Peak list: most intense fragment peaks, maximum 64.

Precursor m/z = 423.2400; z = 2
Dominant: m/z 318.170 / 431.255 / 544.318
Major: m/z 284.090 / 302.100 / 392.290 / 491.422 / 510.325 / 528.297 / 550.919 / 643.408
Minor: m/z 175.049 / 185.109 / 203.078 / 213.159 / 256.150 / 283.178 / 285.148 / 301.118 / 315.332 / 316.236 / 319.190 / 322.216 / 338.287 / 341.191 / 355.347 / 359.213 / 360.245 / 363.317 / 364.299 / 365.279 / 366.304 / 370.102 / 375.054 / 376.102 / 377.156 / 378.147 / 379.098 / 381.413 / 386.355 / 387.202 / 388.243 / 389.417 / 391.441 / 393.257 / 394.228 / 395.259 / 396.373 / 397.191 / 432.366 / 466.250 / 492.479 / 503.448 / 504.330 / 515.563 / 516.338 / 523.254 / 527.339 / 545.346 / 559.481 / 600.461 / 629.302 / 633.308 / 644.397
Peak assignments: {"318.170": "y3 +GNK", "431.255": "y4 +I", "643.408": "y6 +VL", "528.297": "b5", "285.148": "IGN internal"}
Hits:
- DSVLIGNK: high
PTMs: none
Formula: C36H64N10O13
Share of listed intensity explained: 21%
Backbone bonds with an ion: 3 of 7
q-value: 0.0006
From protein: Ras-related protein Rab-7b (TCDM_00086, V5C2R1)
Location: 258-265
Taxon: Trypanosoma cruzi
Measured neutral mass: 844.465 Da

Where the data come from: The sample analysed here came from Trypanosoma cruzi Dm28c. Affinity-purified proteins were run into 4–12% NuPAGE gel, silver-stained, excised and digested in-gel with trypsin; peptides were analysed by nano LC-MS/MS on C18 with an Orbitrap (data-dependent CID). Experimental condition: strain: Dm28c; genotype: wild type. Digestion enzyme: trypsin. Data acquired on LTQ Orbitrap XL ETD.